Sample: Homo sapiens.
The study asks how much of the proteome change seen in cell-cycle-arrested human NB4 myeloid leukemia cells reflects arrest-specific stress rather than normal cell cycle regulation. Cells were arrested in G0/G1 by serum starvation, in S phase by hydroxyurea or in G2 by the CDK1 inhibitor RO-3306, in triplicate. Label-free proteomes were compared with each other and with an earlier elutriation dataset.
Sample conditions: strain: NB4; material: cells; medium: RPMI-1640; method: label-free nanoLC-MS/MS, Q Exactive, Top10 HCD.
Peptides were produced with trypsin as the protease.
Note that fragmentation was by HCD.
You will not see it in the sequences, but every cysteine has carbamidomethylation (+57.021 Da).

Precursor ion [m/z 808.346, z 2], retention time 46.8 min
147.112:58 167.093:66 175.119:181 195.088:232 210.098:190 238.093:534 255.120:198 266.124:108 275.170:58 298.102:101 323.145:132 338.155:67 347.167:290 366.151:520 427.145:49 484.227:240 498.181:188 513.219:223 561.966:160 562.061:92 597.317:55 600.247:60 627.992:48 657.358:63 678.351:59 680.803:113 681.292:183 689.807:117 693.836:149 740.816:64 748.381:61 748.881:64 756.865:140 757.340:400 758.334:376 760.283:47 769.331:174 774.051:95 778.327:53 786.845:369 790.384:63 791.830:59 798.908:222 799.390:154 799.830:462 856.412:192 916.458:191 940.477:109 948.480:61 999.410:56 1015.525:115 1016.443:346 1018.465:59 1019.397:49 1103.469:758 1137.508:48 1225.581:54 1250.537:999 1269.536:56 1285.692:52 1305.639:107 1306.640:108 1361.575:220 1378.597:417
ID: (carb)-GHQFSCVCLHGDR [0.99]
Modified residues: carbamylation on the N-terminus
Bonds covered: 11 of 12
Observed mass: 1614.677 Da
Order not shown by the fragments: G11-D12
What each peak is: 175.119 is y1; 347.167 is y3; 484.227 is y4; 597.317 is y5; 757.340 is y6; 856.412 is y7; 1016.443 is y8; 1103.469 is y9; 1250.537 is y10; 1378.597 is y11; 689.807 is y11²⁺; 758.334 is y12²⁺; 238.093 is b2; 366.151 is b3; 513.219 is b4; 600.247 is b5; 760.283 is b6; 1019.397 is b8; 1269.536 is b10; 999.410 is y8-NH3; 1361.575 is y11-NH3; 680.803 is y11-H2O²⁺; 681.292 is y11-NH3²⁺; 210.098 is a2; 338.155 is a3; 799.830 is prec-NH3²⁺; 167.093 is HG-CO internal; 195.088 is HG internal; 266.124 is HQ internal